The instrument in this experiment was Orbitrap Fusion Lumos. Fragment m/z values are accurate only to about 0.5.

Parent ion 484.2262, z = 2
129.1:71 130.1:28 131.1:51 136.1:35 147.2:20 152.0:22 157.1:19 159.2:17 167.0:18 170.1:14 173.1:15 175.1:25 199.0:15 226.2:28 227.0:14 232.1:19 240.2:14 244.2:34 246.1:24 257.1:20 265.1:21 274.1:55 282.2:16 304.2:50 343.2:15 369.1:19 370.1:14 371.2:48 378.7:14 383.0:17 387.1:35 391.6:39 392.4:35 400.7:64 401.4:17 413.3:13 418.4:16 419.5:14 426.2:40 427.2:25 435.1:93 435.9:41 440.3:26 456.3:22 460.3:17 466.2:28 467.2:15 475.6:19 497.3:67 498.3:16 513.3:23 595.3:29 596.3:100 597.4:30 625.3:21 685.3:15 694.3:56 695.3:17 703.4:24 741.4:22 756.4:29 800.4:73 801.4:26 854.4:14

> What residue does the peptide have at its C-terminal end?
Arginine, written R.

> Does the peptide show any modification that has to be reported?
Yes. On the peptide: carbamidomethylation on C2 and phosphorylation on S5.

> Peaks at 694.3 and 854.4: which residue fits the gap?
A difference of 160.1 is observed; it matches cysteine (C) with carbamidomethylation, residue mass 160.0.

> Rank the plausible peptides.
LC[Carbamidomethyl]VGS[Phospho]PVR (99%)

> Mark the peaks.
157.1 [y(1)-18], 175.1 [y(1)], 246.1 [a(2)], 257.1 [y(2)-17 or b(2)-17], 274.1 [b(2) or y(2)], 371.2 [y(3)], 435.1 [prec-98^2], 440.3 [y(4)-98], 497.3 [y(5)-98], 498.3 [y(5)-98 13C], 595.3 [y(5)], 596.3 [y(6)-98 or b(6)-98], 694.3 [y(6)], 756.4 [y(7)-98], 854.4 [y(7)]

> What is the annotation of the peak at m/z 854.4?
m/z 854.4 is y(7): the last 7 residues (CVGSPVR), charge 1+.

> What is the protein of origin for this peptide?
E3 ubiquitin-protein ligase HUWE1 (HUWE1, Q7Z6Z7), residues 1073 to 1080.

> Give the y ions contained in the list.
y1, y3, y5, y6 and y7.